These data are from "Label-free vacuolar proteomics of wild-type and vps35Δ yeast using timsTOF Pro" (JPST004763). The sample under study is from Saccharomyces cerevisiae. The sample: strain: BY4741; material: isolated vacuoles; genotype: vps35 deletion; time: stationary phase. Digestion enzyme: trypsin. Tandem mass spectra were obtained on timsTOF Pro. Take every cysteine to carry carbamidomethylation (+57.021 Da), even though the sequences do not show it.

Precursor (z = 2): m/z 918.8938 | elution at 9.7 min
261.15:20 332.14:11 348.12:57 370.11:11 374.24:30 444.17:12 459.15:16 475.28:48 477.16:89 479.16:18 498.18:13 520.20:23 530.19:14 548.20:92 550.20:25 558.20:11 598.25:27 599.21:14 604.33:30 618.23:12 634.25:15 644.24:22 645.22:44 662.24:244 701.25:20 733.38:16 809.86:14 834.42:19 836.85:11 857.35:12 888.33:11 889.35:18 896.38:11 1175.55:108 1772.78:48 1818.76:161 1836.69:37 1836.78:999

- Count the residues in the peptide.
  Its length is 16 residues.

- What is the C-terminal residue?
  Lysine, i.e. K.

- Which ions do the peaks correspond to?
  - y2, 261.15
- b3, 348.12
- y3, 374.24
- b4-H2O, 459.15
- y4, 475.28
- b4, 477.16
- b5-H2O, 530.19
- b5, 548.20
- b6-CH4SO, 598.25
- y5, 604.33
- a6, 634.25
- b6-H2O, 644.24
- b6-NH3, 645.22
- b6, 662.24
- y6, 733.38
- y14++, 809.86
- y7, 834.42
- b8, 888.33
- y10, 1175.55
- prec, 1836.78

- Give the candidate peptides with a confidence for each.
  1. AM(ox)EEANPEDTEETLNK (confidence 99%)

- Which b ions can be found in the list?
  b3, b4, b5, b6 and b8.